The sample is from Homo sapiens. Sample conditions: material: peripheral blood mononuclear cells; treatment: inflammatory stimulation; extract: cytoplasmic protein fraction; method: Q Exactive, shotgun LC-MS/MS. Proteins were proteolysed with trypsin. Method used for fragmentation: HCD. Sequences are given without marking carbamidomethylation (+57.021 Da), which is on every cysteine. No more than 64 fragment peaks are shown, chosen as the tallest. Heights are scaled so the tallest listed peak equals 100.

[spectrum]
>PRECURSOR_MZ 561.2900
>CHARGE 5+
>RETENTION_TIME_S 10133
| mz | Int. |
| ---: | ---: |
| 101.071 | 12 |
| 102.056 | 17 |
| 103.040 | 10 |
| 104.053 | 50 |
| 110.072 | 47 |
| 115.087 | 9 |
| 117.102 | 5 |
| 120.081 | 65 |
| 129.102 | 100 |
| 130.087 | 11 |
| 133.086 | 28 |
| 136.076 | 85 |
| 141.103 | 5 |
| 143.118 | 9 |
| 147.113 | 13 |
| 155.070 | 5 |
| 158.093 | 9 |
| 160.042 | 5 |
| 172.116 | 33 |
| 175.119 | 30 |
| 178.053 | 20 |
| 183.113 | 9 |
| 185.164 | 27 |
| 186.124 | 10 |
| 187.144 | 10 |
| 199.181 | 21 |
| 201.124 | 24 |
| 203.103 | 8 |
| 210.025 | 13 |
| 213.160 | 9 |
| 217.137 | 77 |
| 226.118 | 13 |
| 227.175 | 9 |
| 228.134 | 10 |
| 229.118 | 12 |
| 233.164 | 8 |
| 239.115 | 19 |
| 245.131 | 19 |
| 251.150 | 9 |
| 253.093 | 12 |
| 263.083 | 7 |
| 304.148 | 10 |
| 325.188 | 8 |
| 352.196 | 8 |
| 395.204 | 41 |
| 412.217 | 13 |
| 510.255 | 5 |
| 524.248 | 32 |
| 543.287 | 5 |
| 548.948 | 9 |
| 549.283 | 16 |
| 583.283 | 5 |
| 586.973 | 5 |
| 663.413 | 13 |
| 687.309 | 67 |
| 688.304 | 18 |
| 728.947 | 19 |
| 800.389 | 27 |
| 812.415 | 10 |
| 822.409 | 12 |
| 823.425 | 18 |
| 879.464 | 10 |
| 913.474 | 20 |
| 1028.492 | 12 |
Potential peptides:
1) MLVQTHLQDLKEVTHDLLYEGYR as its M+1 isotope - low
2) MLVQTHLQ(+0.98)DLKEVTHDLLYEGYR - very low
3) MLVQ(+0.98)THLQDLKEVTHDLLYEGYR - very low
Organism: Homo sapiens
Observed mass: 2801.414 Da (M+1 peak)
Peaks accounted for (first sequence): 175.119 = y1; 395.204 = y3; 524.248 = y4; 687.309 = y5; 800.389 = y6; 913.474 = y7; 1028.492 = y8; 583.283 = y9^2+; 245.131 = b2; 158.093 = y1-NH3; 217.137 = a2; 183.113 = internal VT-H2O; 185.164 = internal LV-CO; 199.181 = internal LL-CO; 201.124 = internal VT; 213.160 = internal LV; 227.175 = internal LL; 228.134 = internal VQ; 229.118 = internal DL; 239.115 = internal TH; 251.150 = internal HL; 253.093 = internal HD; 352.196 = internal THL; 101.071 = imm. Q; 102.056 = imm. E; 104.053 = imm. M; 110.072 = imm. H; 136.076 = imm. Y